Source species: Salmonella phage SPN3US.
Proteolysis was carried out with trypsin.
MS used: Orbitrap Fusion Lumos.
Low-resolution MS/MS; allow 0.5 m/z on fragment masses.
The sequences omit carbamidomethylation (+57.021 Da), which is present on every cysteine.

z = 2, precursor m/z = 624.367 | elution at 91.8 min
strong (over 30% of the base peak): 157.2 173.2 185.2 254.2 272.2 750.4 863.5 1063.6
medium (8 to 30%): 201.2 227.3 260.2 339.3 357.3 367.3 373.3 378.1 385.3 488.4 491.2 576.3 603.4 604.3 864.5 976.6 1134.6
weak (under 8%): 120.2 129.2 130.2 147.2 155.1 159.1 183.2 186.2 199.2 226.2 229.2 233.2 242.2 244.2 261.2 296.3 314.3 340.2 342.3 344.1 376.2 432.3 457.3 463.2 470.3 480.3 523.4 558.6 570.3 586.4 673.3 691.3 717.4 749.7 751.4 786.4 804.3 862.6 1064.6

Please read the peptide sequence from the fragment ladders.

The precursor appears at m/z 624.367 with charge 2+; its neutral mass is 1246.719 Da.

y series, C-terminal residue first, counted from water plus a proton (19.018):
y1 147.2: +128.2 = K/Q
y2 260.2: +113.0 = L/I
y3 373.3: +113.1 = L/I
y4 488.4: +115.1 = D
y5 603.4: +115.0 = D
y6 750.4: +147.0 = F
y7 863.5: +113.1 = L/I
y8 976.6: +113.1 = L/I
y9 1063.6: +87.0 = S
y10 1134.6: +71.0 = A
From: last y ion; to: whole peptide (MH+); difference: 113.1 = L/I

b ions: N-terminus first, starting mass one proton (1.007):
b2 185.2: +184.2 = a mass that would fit A + L/I, or P + S
b3 272.2: +87.0 = S
b4 385.3: +113.1 = L/I

Sequence matched: LASIIFDDILK (theoretical mass 1246.717 Da). The mass differences alone cannot distinguish L from I or K from Q.

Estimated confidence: 0.99
Labelled peaks:
y7: 863.5
y6: 750.4
y9: 1063.6
b2: 185.2
a2: 157.2
b3-18: 254.2
b3: 272.2
b4-18: 367.3
y8: 976.6
y5: 603.4
y10: 1134.6
y4: 488.4
a4: 357.3
b4: 385.3
y2: 260.2
y3: 373.3
y7 iso1: 864.5
y1: 147.2
y9 iso1: 1064.6
y7^2+: 432.3
y6 iso1: 751.4
y1-18: 129.2
imm(F): 120.2
y5-17: 586.4
y2-18: 242.2
b5-18: 480.3
a3: 244.2